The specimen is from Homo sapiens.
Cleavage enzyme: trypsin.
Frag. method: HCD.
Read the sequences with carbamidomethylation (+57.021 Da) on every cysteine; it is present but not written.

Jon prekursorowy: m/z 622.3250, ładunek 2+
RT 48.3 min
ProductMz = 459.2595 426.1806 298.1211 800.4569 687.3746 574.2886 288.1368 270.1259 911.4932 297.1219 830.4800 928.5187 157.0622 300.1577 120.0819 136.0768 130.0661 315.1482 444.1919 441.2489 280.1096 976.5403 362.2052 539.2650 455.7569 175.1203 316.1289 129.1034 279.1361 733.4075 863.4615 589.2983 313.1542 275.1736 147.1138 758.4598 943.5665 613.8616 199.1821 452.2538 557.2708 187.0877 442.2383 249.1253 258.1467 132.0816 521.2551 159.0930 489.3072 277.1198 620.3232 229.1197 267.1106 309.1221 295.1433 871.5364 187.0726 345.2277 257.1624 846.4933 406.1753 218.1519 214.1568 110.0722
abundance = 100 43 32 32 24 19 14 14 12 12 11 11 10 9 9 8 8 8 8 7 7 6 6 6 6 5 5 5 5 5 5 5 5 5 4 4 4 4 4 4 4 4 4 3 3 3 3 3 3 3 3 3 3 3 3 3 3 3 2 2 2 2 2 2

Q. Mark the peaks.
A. y1 +K = 147.1138; y2 +Q = 275.1736; y3 +S = 362.2052; y4 +P = 459.2595; y5 +D = 574.2886; y6 +L = 687.3746; y7 +L = 800.4569; y8 +Q = 928.5187; b2 +EW = 316.1289; b3 +Q = 444.1919; b4 +L = 557.2708; y1-H2O = 129.1034; y2-H2O = 257.1624; y2-NH3 = 258.1467; y4-H2O = 441.2489; y4-NH3 = 442.2383; y5-NH3++ = 279.1361; y8-NH3 = 911.4932; y8-H2O++ = 455.7569; b2-H2O = 298.1211; b3-H2O = 426.1806; b4-H2O = 539.2650; a2 = 288.1368; int(LD) = 229.1197; int(PSQ-H2O) = 295.1433; int(PSQ) = 313.1542; int(WQ) = 315.1482; immonium W = 159.0930

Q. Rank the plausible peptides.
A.
#1 EWQLLDPSQK	0.99

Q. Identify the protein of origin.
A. Zinc finger protein 84 (ZNF84, P51523), residues 21 to 30.

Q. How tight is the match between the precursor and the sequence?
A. By calculation the m/z is 622.3195, which means an error of +8.8 ppm.

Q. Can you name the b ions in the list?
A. b2, b3 and b4.